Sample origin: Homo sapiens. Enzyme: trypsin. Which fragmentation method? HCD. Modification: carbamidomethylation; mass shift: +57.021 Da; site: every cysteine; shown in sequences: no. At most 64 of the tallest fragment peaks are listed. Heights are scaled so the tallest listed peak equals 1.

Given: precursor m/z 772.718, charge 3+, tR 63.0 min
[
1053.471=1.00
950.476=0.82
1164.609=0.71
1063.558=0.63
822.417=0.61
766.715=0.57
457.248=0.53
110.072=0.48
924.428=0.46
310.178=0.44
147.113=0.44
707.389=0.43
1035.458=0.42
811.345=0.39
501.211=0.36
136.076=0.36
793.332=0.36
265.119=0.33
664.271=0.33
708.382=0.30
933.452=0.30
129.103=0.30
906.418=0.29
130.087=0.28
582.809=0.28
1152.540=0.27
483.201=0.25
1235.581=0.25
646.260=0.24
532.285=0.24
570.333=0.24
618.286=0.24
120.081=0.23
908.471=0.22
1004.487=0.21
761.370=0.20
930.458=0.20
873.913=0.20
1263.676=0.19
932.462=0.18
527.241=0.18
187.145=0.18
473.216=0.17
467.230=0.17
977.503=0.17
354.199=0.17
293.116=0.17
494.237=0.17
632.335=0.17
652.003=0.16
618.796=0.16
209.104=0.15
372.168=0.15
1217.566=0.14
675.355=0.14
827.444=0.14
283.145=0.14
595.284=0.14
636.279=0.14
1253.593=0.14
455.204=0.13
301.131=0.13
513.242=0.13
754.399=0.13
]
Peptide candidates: {"EYAHYFLEVTLQDHIFYK": "near certain"}
Formula: C112H154N24O30 | Calculated monoisotopic mass: 2315.1263 Da | Explained intensity: 87% | Organism: Homo sapiens | Precursor neutral mass: 2315.132 Da | Stretches of unproven order: E1-Y2, A3-H4
Interpreted peaks: 110.072 imm(H), 120.081 imm(F), 129.103 y1-H2O, 130.087 y1-NH3, 136.076 imm(Y), 147.113 y1, 209.104 int AH, 265.119 a2, 293.116 b2, 301.131 int HY, 310.178 y2, 354.199 y5²⁺, 372.168 int YAH, 457.248 y3, 467.230 y7-NH3²⁺, 473.216 a4, 483.201 b4-H2O, 494.237 int LQDH, 501.211 b4, 527.241 b8²⁺, 532.285 y8²⁺, 570.333 y4, 582.809 y9²⁺, 618.286 b10-H2O²⁺, 636.279 a5, 646.260 b5-H2O, 664.271 b5, 675.355 y16³⁺, 707.389 y5, 766.715 precursor-H2O³⁺, 793.332 b6-H2O, 811.345 b6, 822.417 y6, 873.913 b14²⁺, 906.418 b7-H2O, 908.471 y14²⁺, 924.428 b7, 930.458 b15²⁺, 932.462 y7-H2O, 933.452 y7-NH3, 950.476 y7, 1035.458 b8-H2O, 1053.471 b8, 1063.558 y8, 1152.540 b9, 1164.609 y9, 1235.581 b10-H2O, 1253.593 b10, 1263.676 y10